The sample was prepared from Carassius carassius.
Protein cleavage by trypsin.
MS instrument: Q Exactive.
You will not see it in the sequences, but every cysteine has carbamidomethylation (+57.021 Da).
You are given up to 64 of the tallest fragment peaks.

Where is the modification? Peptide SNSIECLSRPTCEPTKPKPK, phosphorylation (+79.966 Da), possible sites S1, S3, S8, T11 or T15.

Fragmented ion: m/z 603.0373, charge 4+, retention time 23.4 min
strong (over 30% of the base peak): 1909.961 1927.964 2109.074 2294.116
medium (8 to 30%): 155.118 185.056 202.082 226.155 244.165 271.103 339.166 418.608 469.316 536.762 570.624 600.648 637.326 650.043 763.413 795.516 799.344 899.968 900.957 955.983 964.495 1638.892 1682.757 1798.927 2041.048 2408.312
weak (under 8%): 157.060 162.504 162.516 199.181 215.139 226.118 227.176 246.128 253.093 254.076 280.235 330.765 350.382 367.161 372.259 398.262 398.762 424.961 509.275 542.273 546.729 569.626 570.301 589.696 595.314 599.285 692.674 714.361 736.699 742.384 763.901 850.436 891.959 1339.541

The modification must be on S3, not on S1, to fit b2 at 202.082 and y18^3 at 736.699. Localization to S3 is in line with y15^2 at 899.968, y15 at 1798.927 and y16 at 1927.964; localization to S8 is not. S3 accounts for y15^2 at 899.968, y15 at 1798.927 and y16 at 1927.964, which T11 cannot do. Assigned site S3: SNS(ph)IECLSRPTCEPTKPKPK.

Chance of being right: 99%
Matched peaks:
ion	m/z
b2-NH3	185.056
b2	202.082
y2-H2O	226.155
y2	244.165
b3-H3PO4	271.103
y3	372.259
y7^2	398.262
y4	469.316
y13^3	509.275
y18^3	736.699
y13^2	763.413
y7	795.516
y15^2	899.968
y16-NH3^2	955.983
y16^2	964.495
y14	1638.892
y15	1798.927
y16-H2O	1909.961
y16	1927.964
y17	2041.048